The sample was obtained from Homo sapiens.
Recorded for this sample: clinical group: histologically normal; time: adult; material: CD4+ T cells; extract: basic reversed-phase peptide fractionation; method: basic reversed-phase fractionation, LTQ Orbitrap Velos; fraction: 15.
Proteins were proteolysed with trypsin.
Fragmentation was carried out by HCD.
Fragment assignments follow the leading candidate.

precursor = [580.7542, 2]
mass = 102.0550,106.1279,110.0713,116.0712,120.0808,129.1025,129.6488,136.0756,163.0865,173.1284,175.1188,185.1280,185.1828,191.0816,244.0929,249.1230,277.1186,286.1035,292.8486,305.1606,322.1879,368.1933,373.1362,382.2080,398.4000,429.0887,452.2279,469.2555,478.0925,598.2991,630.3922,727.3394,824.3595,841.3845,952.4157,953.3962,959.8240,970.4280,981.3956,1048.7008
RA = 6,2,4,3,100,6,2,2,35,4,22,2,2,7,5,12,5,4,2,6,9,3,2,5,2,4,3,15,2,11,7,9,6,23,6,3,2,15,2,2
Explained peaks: y1 +R = 175.1188; y2 +F = 322.1879; y3 +F = 469.2555; y4 +E = 598.2991; y5 +E = 727.3394; y6 +N = 841.3845; y7 +E = 970.4280; b1 +(carb)-F = 191.0816; y2-NH3 = 305.1606; y3-NH3 = 452.2279; y6-NH3 = 824.3595; y7-H2O = 952.4157; y7-NH3 = 953.3962; a1 = 163.0865; int(EN) = 244.0929; int(EF-CO) = 249.1230; int(EF) = 277.1186; int(ENE) = 373.1362; imm(E) = 102.0550; imm(F) = 120.0808
Likeliest peptide: (carb)-FENEEFFR, 99%
Modifications: carbamylation on the N-terminus | Chemical formula: C53H69N13O17 | Calculated mass: 1159.4934 Da | Precursor mass error: +0.4 ppm | Protein match: Core-binding factor subunit beta (CBFB, Q13951) | Location: 12-19 | Taxon: Homo sapiens | Measured neutral mass: 1159.494 Da